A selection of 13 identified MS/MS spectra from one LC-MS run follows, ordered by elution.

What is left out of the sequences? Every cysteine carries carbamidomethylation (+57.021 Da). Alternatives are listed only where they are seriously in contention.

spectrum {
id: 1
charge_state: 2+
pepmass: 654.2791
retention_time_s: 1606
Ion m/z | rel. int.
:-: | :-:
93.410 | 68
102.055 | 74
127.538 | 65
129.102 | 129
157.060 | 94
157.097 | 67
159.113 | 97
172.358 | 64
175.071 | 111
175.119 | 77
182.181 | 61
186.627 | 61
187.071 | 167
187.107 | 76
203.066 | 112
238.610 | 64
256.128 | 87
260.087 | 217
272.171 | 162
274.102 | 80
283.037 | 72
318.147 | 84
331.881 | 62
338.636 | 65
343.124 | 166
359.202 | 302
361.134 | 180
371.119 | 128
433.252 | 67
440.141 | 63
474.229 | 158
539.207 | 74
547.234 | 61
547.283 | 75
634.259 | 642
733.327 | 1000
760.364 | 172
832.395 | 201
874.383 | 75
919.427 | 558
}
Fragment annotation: {"y1": 175.119, "y2": 272.171, "y3": 359.202, "y4": 474.229, "y5": 634.259, "y6": 733.327, "y7": 832.395, "y8": 919.427, "b2": 203.066, "b3": 260.087, "b4-H2O": 371.119, "a2": 175.071, "int SV-CO": 159.113, "int GE": 187.071, "int SV": 187.107, "int GES": 274.102, "imm. E": 102.055}
Ranking: {"SDGESVVCDSPR": "secure, 99%"}
Mass error: -1.8 ppm
Cleavages seen: 10 of 11
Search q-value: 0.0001

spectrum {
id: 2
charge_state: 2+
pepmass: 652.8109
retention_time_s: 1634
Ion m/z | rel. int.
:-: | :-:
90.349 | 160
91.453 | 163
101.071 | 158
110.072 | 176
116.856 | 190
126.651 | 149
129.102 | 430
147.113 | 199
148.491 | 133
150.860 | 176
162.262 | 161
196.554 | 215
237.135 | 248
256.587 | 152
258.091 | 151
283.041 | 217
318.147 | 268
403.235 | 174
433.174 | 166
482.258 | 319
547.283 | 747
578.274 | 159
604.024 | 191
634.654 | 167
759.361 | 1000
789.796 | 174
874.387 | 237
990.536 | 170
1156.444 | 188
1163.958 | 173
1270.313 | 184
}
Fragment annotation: {"y1": 147.113, "y4": 547.283, "y6": 759.361, "y7": 874.387, "b3": 318.147, "y1-H2O": 129.102, "b5-CH4SO": 482.258, "int GM(+15.99)LD": 433.174}
Ranking: {"LGM(+15.99)LDPDERDK": "secure, 99%"}
Mass error: -0.4 ppm
Cleavages seen: 5 of 10
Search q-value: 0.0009

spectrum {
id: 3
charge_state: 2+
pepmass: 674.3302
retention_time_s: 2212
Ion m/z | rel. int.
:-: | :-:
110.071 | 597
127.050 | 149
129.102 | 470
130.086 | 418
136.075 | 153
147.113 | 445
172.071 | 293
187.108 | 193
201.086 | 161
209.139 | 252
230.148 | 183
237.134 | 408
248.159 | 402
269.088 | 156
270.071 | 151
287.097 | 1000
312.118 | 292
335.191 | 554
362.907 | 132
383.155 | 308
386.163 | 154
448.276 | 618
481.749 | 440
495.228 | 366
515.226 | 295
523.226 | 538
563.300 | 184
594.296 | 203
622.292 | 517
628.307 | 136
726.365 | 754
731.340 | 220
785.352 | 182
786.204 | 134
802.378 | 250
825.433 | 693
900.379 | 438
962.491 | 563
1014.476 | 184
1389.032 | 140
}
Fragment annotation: {"y1": 147.113, "y2": 248.159, "y3": 335.191, "y4": 448.276, "y5": 563.300, "y6": 726.365, "y7": 825.433, "y8": 962.491, "y8++": 481.749, "b2": 172.071, "b3": 287.097, "b4": 386.163, "b5": 523.226, "b6": 622.292, "b7": 785.352, "b8": 900.379, "y1-H2O": 129.102, "y1-NH3": 130.086, "y2-H2O": 230.148, "b3-H2O": 269.088, "b3-NH3": 270.071, "a5": 495.228, "a6": 594.296, "int VH-CO": 209.139, "int VH": 237.134, "int HVYD": 515.226, "imm. H": 110.071, "imm. Y": 136.075}
Ranking: {"GNDVHVYDISTK": "secure, 99%"}
Mass error: -0.6 ppm
Cleavages seen: 10 of 11
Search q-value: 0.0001

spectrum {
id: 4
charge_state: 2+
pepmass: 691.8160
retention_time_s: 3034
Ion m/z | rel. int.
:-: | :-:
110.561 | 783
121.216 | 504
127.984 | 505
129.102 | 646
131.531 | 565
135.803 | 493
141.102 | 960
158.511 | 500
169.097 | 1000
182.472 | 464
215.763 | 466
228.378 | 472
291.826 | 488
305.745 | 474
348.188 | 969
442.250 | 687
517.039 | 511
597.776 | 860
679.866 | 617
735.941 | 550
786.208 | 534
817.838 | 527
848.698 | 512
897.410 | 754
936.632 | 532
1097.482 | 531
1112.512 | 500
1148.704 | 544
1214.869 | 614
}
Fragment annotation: {"y3": 348.188, "y7": 897.410, "y9": 1097.482, "y10++": 597.776, "y1-H2O": 129.102}
Ranking: {"TSPAEFECINSK": "probable, 90%"}
Mass error: -0.7 ppm
Cleavages seen: 4 of 11
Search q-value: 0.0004

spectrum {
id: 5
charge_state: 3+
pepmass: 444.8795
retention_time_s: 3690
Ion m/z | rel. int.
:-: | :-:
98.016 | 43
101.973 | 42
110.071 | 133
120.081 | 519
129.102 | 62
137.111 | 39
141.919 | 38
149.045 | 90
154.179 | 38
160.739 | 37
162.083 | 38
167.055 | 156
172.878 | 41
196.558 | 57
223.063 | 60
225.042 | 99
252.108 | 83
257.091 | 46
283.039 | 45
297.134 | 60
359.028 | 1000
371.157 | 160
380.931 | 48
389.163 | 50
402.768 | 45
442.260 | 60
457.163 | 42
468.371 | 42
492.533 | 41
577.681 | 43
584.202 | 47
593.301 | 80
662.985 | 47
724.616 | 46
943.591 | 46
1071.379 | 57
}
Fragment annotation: {"y6": 593.301, "b2": 252.108, "b3": 389.163, "b5++": 297.134, "y1-H2O": 129.102, "b3-H2O": 371.157, "imm. H": 110.071, "imm. F": 120.081}
Ranking: {"HNHFGFGAGNFK": "probable, 90%"}
Mass error: +0.5 ppm
Cleavages seen: 4 of 11
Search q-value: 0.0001

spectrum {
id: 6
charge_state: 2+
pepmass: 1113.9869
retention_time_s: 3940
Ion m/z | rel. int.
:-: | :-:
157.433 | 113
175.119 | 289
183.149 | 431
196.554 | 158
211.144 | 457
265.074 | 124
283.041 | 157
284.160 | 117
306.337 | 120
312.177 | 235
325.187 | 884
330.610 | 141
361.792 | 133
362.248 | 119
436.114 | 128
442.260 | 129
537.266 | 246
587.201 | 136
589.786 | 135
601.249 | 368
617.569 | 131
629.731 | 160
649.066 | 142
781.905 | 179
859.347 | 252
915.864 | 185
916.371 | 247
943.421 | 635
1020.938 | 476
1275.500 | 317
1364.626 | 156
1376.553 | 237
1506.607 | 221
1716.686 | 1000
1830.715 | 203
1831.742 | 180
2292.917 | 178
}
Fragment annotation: {"y1": 175.119, "y2": 312.177, "y4": 601.249, "y7": 943.421, "y10": 1275.500, "y11": 1376.553, "y14": 1716.686, "y15": 1830.715, "y15++": 915.864, "y17++": 1020.938, "b3": 284.160, "int PI-CO": 183.149, "int PI": 211.144, "int PIN": 325.187, "int PINPD": 537.266, "y15++ isotope": 916.371}
Ranking: {"SVPINPDQTCGDGWVCEHR": "secure, 99%"}
Mass error: +0.5 ppm
Cleavages seen: 10 of 18
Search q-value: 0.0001

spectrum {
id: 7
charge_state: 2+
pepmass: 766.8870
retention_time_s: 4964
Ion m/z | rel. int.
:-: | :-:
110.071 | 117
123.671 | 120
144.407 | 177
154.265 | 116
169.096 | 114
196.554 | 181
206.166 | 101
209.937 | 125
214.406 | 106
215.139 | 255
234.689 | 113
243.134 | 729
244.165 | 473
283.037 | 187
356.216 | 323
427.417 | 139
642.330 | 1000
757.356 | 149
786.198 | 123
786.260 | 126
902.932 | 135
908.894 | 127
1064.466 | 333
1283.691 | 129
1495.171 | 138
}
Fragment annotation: {"y5": 642.330, "y6": 757.356, "y9": 1064.466, "b2": 243.134, "b3": 356.216, "a2": 215.139}
Ranking: {"IELLGSYDPQNQR": "probable, 90%"}
Mass error: -2.4 ppm
Cleavages seen: 5 of 12
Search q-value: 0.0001

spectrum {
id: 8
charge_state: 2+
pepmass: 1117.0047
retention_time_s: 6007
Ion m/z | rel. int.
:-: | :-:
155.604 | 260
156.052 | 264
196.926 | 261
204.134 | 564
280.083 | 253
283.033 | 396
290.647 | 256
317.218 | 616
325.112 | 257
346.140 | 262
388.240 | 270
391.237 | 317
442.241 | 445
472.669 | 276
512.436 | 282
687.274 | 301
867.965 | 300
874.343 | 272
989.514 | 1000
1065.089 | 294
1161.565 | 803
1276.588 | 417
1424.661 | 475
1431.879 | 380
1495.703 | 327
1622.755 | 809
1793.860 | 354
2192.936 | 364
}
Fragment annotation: {"y2": 204.134, "y3": 317.218, "y9": 989.514, "y11": 1161.565, "y12": 1276.588, "y16": 1622.755}
Ranking: {"GGEYGFGAAFDGDGDRNMVLGK": "probable, 90%"}
Mass error: +1.9 ppm
Cleavages seen: 6 of 21
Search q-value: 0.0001

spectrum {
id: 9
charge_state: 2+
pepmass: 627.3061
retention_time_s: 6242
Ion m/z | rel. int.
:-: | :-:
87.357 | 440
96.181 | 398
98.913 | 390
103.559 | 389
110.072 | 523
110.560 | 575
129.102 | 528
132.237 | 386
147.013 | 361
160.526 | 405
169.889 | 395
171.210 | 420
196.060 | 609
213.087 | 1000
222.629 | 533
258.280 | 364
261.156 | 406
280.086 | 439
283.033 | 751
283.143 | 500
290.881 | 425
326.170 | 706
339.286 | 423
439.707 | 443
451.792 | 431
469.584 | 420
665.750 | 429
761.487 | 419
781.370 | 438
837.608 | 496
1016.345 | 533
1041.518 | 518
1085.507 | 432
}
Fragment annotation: {"y2": 261.156, "y6": 781.370, "y8": 1041.518, "b2": 213.087, "b3": 326.170, "y1-H2O": 129.102}
Ranking: {"DPLFYLEDNK": "probable, 90%"}
Mass error: +0.1 ppm
Cleavages seen: 4 of 9
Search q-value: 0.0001

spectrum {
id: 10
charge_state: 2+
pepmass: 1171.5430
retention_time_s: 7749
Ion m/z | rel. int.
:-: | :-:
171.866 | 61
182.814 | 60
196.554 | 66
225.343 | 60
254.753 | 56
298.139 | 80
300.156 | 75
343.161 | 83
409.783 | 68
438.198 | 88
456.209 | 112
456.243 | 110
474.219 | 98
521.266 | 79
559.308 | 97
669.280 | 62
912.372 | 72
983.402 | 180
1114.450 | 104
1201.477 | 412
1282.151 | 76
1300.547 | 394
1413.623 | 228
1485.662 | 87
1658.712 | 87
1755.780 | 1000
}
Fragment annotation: {"y5": 521.266, "y8": 912.372, "y9": 983.402, "y10": 1114.450, "y11": 1201.477, "y12": 1300.547, "y13": 1413.623, "y16": 1658.712, "y17": 1755.780, "b5": 474.219, "b5-H2O": 456.209, "int ALD": 300.156, "int PSSA": 343.161, "int PSSAI": 456.243}
Ranking: {"SALDSLPSSAIVSMACCATGSTR": "probable, 90%"}
Mass error: +0.1 ppm
Cleavages seen: 10 of 22
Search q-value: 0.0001

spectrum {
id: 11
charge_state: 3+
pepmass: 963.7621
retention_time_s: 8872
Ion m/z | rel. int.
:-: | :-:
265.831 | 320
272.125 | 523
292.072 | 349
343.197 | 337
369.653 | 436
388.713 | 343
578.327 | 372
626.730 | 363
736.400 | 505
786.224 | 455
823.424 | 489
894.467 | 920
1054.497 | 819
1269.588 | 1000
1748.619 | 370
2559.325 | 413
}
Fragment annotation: {"y5": 578.327, "y7": 736.400, "y8": 823.424, "y9": 894.467, "y10": 1054.497, "y12": 1269.588, "b3": 272.125}
Ranking: {"GVDVCSTVCAVEDDISQCASSALNGFK": "probable, 90%"}
Mass error: +0.6 ppm
Cleavages seen: 7 of 26
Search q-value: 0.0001

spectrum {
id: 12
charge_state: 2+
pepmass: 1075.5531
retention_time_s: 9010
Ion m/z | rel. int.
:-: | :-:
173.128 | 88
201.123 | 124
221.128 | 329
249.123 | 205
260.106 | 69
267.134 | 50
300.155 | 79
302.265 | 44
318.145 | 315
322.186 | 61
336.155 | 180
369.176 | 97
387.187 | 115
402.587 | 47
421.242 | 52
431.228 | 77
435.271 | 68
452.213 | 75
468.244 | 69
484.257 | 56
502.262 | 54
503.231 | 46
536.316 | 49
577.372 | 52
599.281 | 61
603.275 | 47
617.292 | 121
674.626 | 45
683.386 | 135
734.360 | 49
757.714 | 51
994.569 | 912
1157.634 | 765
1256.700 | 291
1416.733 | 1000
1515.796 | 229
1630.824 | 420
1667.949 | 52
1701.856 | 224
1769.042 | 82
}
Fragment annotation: {"y2": 322.186, "y3": 435.271, "y4": 536.316, "y5": 683.386, "y8": 994.569, "y9": 1157.634, "y10": 1256.700, "y11": 1416.733, "y12": 1515.796, "y13": 1630.824, "y14": 1701.856, "b2": 249.123, "b3": 336.155, "b3-H2O": 318.145, "b4-H2O": 431.228, "b5-H2O": 502.262, "b6-H2O": 617.292, "a2": 221.128, "int SL-CO": 173.128, "int SL": 201.123, "int VC": 260.106, "int LAD": 300.155, "int SLAD": 387.187}
Ranking: {"TFSLADVCVYPTIFTIFR": "secure, 99%"}
Mass error: -0.1 ppm
Cleavages seen: 13 of 17
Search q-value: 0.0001

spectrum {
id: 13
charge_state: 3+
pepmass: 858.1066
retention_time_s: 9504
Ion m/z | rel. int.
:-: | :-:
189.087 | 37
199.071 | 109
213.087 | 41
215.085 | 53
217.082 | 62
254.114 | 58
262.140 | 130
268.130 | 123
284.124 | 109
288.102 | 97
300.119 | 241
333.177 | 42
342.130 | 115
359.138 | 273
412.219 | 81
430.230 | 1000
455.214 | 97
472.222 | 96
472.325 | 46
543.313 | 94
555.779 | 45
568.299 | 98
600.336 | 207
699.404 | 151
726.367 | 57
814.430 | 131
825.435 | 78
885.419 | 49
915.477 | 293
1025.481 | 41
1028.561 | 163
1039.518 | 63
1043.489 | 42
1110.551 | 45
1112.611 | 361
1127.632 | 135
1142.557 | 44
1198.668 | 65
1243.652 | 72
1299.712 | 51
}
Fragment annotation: {"y2": 262.140, "y3": 333.177, "y4": 430.230, "y5": 543.313, "y6": 600.336, "y7": 699.404, "y8": 814.430, "y9": 915.477, "y10": 1028.561, "y11": 1127.632, "y12": 1198.668, "y13": 1299.712, "b2": 217.082, "b8": 885.419, "b10": 1043.489, "b11": 1142.557, "y4-H2O": 412.219, "b2-H2O": 199.071, "b3-H2O": 300.119, "b10-H2O": 1025.481, "a2": 189.087, "int PD": 213.087, "int PAD": 284.124, "int PDE": 342.130, "int PDEL": 455.214, "int PDELL": 568.299}
Ranking: {"DTTPDELLSAVMTAVLTDVGLPADK": "secure, 99%"}
Mass error: -0.4 ppm
Cleavages seen: 16 of 24
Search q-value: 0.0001

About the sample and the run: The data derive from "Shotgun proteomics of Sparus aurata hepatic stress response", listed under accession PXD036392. Species sampled: Sparus aurata. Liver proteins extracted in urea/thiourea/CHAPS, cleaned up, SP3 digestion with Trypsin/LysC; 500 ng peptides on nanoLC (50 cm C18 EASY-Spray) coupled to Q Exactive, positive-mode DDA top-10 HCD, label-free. Sample details: material: liver; trial: net handling; time: 45 days. Digested with trypsin. MS instrument: Q Exactive.